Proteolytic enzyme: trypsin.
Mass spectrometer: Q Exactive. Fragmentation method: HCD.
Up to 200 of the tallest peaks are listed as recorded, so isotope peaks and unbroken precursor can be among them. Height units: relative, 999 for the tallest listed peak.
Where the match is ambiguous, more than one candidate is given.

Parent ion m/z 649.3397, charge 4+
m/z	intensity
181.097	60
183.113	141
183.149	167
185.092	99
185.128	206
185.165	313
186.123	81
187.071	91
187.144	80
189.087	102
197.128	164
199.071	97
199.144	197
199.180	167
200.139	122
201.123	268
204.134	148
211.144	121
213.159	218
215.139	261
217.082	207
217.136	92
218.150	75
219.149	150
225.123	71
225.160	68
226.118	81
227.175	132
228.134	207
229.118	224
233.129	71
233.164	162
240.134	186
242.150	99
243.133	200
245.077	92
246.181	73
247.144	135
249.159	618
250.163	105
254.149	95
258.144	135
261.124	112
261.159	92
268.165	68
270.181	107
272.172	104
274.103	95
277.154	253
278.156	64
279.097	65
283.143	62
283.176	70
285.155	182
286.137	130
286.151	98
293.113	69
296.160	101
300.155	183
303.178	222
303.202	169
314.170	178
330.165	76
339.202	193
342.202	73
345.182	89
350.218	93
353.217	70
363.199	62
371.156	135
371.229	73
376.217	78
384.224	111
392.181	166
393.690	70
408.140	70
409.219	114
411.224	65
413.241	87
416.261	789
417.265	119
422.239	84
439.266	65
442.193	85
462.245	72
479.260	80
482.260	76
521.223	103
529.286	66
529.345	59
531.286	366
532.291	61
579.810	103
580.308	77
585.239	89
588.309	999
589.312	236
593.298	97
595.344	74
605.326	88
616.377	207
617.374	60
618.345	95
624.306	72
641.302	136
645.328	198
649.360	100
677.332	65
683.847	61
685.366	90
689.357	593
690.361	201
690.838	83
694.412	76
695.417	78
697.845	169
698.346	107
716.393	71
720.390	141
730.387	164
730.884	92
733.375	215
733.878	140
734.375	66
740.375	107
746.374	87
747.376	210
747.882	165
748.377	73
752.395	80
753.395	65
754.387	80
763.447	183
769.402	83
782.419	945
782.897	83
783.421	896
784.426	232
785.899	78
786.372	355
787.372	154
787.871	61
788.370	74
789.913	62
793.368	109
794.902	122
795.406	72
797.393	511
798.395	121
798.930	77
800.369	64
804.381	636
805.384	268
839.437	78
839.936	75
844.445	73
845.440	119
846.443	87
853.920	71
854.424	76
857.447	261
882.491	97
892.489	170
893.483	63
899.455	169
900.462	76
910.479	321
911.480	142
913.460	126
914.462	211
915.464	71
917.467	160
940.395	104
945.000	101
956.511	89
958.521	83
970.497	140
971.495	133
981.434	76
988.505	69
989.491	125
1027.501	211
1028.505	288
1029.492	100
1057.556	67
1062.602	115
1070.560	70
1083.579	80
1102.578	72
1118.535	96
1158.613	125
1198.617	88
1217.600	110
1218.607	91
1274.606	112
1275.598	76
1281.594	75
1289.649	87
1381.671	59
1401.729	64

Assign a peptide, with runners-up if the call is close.
IYDEKPDKYELVIALDTGDLQR - 0.99

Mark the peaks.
{"303.178": "y2", "416.261": "y3", "531.286": "y4", "588.309": "y5", "689.357": "y6", "345.182": "y6²⁺", "804.381": "y7", "917.467": "y8", "988.505": "y9", "277.154": "b2", "392.181": "b3", "521.223": "b4", "746.374": "b6", "989.491": "b8", "1281.594": "b10", "641.302": "b10²⁺", "697.845": "b11²⁺", "747.376": "b12²⁺", "839.437": "b14²⁺", "286.151": "y2-NH3", "786.372": "y7-H2O", "393.690": "y7-H2O²⁺", "899.455": "y8-H2O", "970.497": "y9-H2O", "1083.579": "y10-H2O", "249.159": "a2", "274.103": "internal DTG", "286.137": "internal GDL", "300.155": "internal ALD", "330.165": "internal LDT", "342.202": "internal ELV", "408.140": "internal YDE", "413.241": "internal IALD", "250.163": "a2+i", "278.156": "b2+i", "417.265": "y3+i", "532.291": "y4+i", "589.312": "y5+i", "690.361": "y6+i", "698.346": "b11²⁺+i", "747.882": "b12²⁺+i", "748.377": "b12²⁺+2i", "787.372": "y7-H2O+i", "788.370": "y7-H2O+2i", "805.384": "y7+i", "839.936": "b14²⁺+i", "900.462": "y8-H2O+i", "971.495": "y9-H2O+i"}